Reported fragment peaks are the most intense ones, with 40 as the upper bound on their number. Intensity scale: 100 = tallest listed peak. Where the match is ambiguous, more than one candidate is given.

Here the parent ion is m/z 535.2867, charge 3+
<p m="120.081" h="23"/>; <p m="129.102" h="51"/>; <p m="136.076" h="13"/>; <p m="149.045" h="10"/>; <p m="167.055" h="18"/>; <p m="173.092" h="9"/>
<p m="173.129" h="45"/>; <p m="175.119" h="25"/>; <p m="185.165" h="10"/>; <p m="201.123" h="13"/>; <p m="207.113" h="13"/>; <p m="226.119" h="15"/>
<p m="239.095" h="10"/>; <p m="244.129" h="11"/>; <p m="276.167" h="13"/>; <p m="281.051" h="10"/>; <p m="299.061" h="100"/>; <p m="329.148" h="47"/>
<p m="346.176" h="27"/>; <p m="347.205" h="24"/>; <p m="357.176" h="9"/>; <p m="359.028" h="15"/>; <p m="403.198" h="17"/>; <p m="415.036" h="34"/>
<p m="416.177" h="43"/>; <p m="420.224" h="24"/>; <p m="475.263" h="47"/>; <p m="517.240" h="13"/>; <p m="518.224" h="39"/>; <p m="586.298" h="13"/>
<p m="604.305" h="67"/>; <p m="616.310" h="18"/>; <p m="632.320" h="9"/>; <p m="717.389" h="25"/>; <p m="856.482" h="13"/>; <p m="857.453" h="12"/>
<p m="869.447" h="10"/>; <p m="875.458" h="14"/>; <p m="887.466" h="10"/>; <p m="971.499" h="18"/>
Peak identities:
| m/z | ion |
|---|---|
| 175.119 | y1 +R |
| 276.167 | y2 +T |
| 347.205 | y3 +A |
| 475.263 | y4 +Q |
| 604.305 | y5 +E |
| 717.389 | y6 +L |
| 875.458 | y8 +GT |
| 616.310 | b6 |
| 887.466 | b9 +LGT |
| 586.298 | y5-H2O |
| 857.453 | y8-H2O |
| 869.447 | b9-H2O |
| 329.148 | int. EQA |
| 357.176 | int. IDGA |
Best match: MKIDGALGTLEQATR (99%)
Chemical formula: C67H118N20O23S
Theoretical neutral mass: 1602.8399 Da
Mass error: -1.0 ppm
Explained intensity: 36%
Backbone bonds with an ion: 8 of 14
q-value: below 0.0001
Protein match: Luciferase-like domain-containing protein (FRAAL3969, Q0RIQ6)
Protein positions: 1-15
Measured neutral mass: 1602.838 Da

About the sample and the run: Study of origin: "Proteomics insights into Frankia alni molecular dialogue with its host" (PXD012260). Sampled organism(s): Frankia alni ACN14a. Sample details: strain: ACN14a. Digestion: trypsin. Data acquired on Q Exactive.